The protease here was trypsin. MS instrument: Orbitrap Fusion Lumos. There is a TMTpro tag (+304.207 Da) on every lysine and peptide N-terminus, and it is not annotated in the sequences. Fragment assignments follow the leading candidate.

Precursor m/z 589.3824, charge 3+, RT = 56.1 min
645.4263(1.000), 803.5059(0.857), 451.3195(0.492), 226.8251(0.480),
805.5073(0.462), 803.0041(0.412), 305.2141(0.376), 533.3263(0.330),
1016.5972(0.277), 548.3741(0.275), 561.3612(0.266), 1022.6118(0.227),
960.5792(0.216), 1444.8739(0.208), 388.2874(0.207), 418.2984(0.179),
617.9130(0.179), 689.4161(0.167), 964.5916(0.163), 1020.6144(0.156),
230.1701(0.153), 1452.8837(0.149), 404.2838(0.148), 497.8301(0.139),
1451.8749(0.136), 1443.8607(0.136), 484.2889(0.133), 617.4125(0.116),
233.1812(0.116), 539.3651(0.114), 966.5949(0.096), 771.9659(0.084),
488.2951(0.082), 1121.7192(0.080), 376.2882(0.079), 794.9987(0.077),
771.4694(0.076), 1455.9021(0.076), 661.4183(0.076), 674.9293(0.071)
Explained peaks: 305.2141 whole tag, 418.2984 b1, 451.3195 y1, 533.3263 b2, 539.3651 y4^2, 548.3741 y2, 561.3612 b5^2, 617.4125 y6^2, 645.4263 y3, 661.4183 a4, 674.9293 y7^2, 689.4161 b4, 1121.7192 b5
Peptide candidates: {"LDGVKPPK": 0.99}
Mods: only the fixed ones | Mass error: -1.7 ppm | Share of listed intensity explained: 39% | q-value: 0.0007 | Neutral mass: 1765.125 Da